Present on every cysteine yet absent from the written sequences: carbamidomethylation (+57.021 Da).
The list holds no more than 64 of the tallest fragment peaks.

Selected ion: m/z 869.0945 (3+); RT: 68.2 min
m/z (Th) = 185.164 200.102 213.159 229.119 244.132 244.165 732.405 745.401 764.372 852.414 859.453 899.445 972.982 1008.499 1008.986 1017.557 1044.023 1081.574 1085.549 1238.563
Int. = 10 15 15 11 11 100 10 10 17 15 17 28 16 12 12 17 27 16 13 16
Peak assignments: y2 +PK at 244.17; y6 at 732.41; y9 +ATI at 1017.56; y13++ at 764.37; y16++ +VGN at 899.45; y17++ +F at 972.98; y18++ +A at 1008.50; y19++ +A at 1044.02; b3 +TAA at 244.13; int. AQ at 200.10
Rank 1: TAAQM(ox)AAFVGNHNCVATINNFIPK 0.90
Calculated monoisotopic mass: 2604.2577 Da
Mass error: +1.5 ppm
Explained intensity: 65%
Bonds covered: 9 of 23
Protein match: MYND-type domain-containing protein (100122719, A0A7M7G8F1)
Position in protein: 113-136
Taxon: Nasonia vitripennis
Stretches of unproven order: T1-A3, Q4-M5, V9-N11, H12-V15, A16-I18, N19-I22, P23-K24

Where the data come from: Species of origin: Nasonia vitripennis. The protein sample was treated with trypsin for digestion. Analysis was carried out on Q Exactive HF.